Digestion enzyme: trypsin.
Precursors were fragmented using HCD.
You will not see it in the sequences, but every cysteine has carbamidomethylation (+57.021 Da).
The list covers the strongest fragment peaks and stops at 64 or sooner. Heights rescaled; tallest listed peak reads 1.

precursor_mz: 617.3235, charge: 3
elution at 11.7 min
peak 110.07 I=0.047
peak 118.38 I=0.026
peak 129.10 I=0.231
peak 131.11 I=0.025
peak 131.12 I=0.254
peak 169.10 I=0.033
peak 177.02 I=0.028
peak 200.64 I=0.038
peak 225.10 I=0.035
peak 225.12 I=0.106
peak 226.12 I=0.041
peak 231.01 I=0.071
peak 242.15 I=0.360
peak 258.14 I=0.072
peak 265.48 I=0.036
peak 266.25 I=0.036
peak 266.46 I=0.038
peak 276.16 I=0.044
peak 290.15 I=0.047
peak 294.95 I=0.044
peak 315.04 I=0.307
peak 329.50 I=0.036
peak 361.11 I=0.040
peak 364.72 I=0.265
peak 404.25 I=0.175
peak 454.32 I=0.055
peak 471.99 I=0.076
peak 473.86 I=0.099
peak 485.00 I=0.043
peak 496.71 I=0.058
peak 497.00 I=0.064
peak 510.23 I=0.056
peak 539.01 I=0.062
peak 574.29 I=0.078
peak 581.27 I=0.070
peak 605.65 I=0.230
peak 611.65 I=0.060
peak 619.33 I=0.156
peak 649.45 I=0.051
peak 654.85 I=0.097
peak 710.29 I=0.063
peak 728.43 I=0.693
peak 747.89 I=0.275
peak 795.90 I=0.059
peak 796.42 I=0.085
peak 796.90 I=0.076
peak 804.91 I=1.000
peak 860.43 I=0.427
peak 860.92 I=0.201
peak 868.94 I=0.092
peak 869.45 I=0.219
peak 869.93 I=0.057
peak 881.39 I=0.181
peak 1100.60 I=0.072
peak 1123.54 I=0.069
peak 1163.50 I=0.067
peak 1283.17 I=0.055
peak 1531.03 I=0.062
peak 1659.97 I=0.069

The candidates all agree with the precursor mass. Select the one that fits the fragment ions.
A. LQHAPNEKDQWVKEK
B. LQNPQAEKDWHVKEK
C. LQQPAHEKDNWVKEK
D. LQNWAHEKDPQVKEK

D, that is, LQNWAHEKDPQVKEK.

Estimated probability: 0.99
Peak identities:
- 804.91: y13 2+
- 728.43: y6
- 860.43: y14-NH3 2+
- 242.15: b2
- 747.89: y12 2+
- 364.72: y6 2+
- 129.10: y1-H2O
- 404.25: y3
- 619.33: y10 2+
- 225.12: b2-NH3
- 654.85: y11 2+
- 868.94: y14 2+
- 1100.60: y9
- 258.14: y2-H2O
- 611.65: prec-NH3 3+
- 795.90: y13-H2O 2+
- 510.23: internal HEKD
- 110.07: immonium H
- 276.16: y2
- 226.12: internal PQ